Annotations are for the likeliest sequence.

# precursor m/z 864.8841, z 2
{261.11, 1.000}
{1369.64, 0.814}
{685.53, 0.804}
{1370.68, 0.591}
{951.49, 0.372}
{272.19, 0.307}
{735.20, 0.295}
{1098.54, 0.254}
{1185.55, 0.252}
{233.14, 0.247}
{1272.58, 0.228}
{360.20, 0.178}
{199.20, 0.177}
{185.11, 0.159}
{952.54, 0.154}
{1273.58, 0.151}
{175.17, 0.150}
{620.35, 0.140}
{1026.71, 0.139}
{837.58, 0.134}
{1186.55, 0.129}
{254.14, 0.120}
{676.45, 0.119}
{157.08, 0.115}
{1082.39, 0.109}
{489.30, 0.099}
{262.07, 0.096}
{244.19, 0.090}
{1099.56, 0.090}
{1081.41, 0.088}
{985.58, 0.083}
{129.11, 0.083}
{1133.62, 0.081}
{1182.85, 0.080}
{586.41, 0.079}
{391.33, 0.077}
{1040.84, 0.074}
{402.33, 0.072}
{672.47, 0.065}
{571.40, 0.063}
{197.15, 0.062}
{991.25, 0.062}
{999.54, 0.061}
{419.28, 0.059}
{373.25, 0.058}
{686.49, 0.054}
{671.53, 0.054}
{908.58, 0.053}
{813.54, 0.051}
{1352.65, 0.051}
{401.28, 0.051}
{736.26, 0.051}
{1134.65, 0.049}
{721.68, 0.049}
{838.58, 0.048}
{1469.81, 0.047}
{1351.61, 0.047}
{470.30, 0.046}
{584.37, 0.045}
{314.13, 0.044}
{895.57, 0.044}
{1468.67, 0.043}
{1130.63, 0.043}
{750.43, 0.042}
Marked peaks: 175.17 = y1 | 402.33 = y3 | 489.30 = y4 | 620.35 = y5 | 951.49 = y8 | 1098.54 = y9 | 1185.55 = y10 | 1272.58 = y11 | 1369.64 = y12 | 685.53 = y12 2+ | 1468.67 = y13 | 261.11 = b2 | 360.20 = b3 | 157.08 = y1-H2O | 584.37 = y10-H2O 2+ | 1351.61 = y12-H2O | 1352.65 = y12-NH3 | 676.45 = y12-H2O 2+ | 233.14 = a2 | 750.43 = a7 | 735.20 = y13 2+ or y6 | 1081.41 = y9-NH3 or a10 | 952.54 = y8 isotope | 1099.56 = y9 isotope | 1186.55 = y10 isotope | 1273.58 = y11 isotope | 1370.68 = y12 isotope | 1469.81 = y13 isotope
Matches:
#1 MEVPSSFSEDMSNIR [0.99]
Bond coverage: 10 of 14 | Protein: Ubiquitin carboxyl-terminal hydrolase 34 (USP34, Q70CQ2) | Organism: Homo sapiens | Observed mass: 1727.754 Da

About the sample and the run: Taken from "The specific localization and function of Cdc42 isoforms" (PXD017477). Organism: Homo sapiens. GFP-Trap pull-down from transfected HEK cell lysates, on-bead trypsin/LysC digestion, C18 StageTip desalting; nanoLC C18 50 cm, 100 min gradient, Orbitrap Fusion with HCD and ion-trap MS/MS; Sequest HT/Proteome Discoverer search results (.msf). Recorded for this sample: strain: HEK; material: cell lysate; extract: GFP-Trap immunoprecipitation, on-bead trypsin/LysC digest; time: 2 days after transfection. Peptides were generated by digestion with trypsin. The fragmentation method was HCD, and the measurements were made on Orbitrap Fusion. Fragment m/z values are accurate only to about 0.5.